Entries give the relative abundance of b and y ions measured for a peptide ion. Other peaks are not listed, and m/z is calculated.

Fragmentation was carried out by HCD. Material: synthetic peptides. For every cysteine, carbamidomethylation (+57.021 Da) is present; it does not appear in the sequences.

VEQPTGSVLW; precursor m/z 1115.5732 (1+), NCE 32
205.097,13 [y1]
229.118,57 [b2]
318.181,32 [y2]
357.177,100 [b3]
417.250,2 [y3]
612.299,19 [b6]
662.351,4 [y6]
699.331,49 [b7]
759.404,89 [y7]
798.399,38 [b8]
887.462,4 [y8]
911.483,11 [b9]

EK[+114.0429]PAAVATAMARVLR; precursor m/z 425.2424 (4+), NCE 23
175.119,1 [y1]
306.161,1 [b5++]
306.517,3 [y8+++]
330.196,3 [y9+++]
355.695,2 [b6++]
363.218,2 [y10+++]
372.188,4 [b2]
373.229,5 [y6++]
386.897,1 [y11+++]
391.214,1 [b7++]
408.747,14 [y7++]
442.927,5 [y13+++]
459.271,50 [y8++]
494.790,100 [y9++]
540.278,3 [b4]
544.324,24 [y10++]
579.842,7 [y11++]
611.315,31 [b5]
615.361,1 [y12++]
710.383,9 [b6]
781.420,2 [b7]

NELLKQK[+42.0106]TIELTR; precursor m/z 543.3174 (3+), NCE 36
175.119,19 [y1]
244.093,49 [b2]
276.167,15 [y2]
316.192,2 [y5++]
357.177,30 [b3]
389.251,47 [y3]
515.798,8 [y8++]
518.293,100 [y4]
579.846,75 [y9++]
631.377,75 [y5]
636.388,35 [y10++]
692.930,19 [y11++]
732.425,77 [y6]
757.451,3 [y12++]
902.531,68 [y7]
1030.589,76 [y8]
1158.684,20 [y9]

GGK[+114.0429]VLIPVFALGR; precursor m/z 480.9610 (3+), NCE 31
175.119,3 [y1]
232.140,5 [y2]
282.169,2 [y5++]
285.174,2 [b5++]
345.224,12 [y3]
357.188,9 [b3]
380.229,35 [y7++]
390.242,5 [b7++]
416.262,24 [y4]
456.257,13 [b4]
563.330,100 [y5]
569.341,43 [b5]
662.398,26 [y6]
682.425,37 [b6]
759.451,63 [y7]
779.477,2 [b7]
878.546,5 [b8]

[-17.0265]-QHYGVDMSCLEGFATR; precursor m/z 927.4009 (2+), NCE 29
175.119,10 [y1]
249.098,98 [b2]
276.167,9 [y2]
347.204,17 [y3]
412.162,45 [b3]
469.183,75 [b4]
494.272,5 [y4]
551.294,35 [y5]
568.251,35 [b5]
680.336,19 [y6]
683.278,59 [b6]
793.420,11 [y7]
803.355,7 [y14++]
814.319,10 [b7]
871.885,1 [y15++]
901.351,5 [b8]
953.451,25 [y8]
1040.483,50 [y9]
1061.381,5 [b9]
1171.523,44 [y10]
1174.466,6 [b10]
1286.550,100 [y11]
1303.508,10 [b11]
1360.530,3 [b12]
1385.619,17 [y12]
1442.640,48 [y13]
1507.598,3 [b13]
1605.704,21 [y14]

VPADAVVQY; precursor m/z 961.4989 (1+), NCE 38
182.081,3 [y1]
197.128,14 [b2]
268.166,6 [b3]
310.140,2 [y2]
383.193,29 [b4]
409.208,4 [y3]
454.230,100 [b5]
508.277,13 [y4]
553.298,20 [b6]
652.366,1 [b7]

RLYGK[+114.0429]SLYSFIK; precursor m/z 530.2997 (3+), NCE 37
147.113,48 [y1]
260.197,37 [y2]
270.192,17 [b2]
366.711,6 [b5++]
407.265,26 [y3]
410.227,3 [b6++]
433.256,27 [b3]
490.277,61 [b4]
494.297,57 [y4]
657.361,100 [y5]
732.415,14 [b5]
770.445,36 [y6]
819.447,14 [b6]
857.477,63 [y7]
932.531,6 [b7]

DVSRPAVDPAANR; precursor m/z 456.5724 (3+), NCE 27
175.119,4 [y1]
215.103,18 [b2]
264.648,73 [y5++]
289.162,3 [y2]
302.135,2 [b3]
313.666,2 [b6++]
322.162,8 [y6++]
360.199,26 [y3]
363.201,4 [b7++]
420.714,2 [b8++]
431.236,34 [y4]
455.741,2 [y9++]
458.236,6 [b4]
469.241,2 [b9++]
528.289,97 [y5]
533.791,2 [y10++]
577.307,100 [y11++]
597.299,1 [b12++]
626.326,85 [b6]
626.841,1 [y12++]
643.316,13 [y6]
725.394,25 [b7]
840.421,49 [b8]
910.474,4 [y9]

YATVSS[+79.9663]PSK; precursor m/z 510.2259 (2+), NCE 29
147.113,4 [y1]
235.108,55 [b2]
331.198,23 [y3]
336.155,14 [b3]
342.652,3 [y6++]
393.176,4 [y7++]
498.196,4 [y4]
585.228,32 [y5]
684.296,23 [y6]
785.344,100 [y7]
856.381,36 [y8]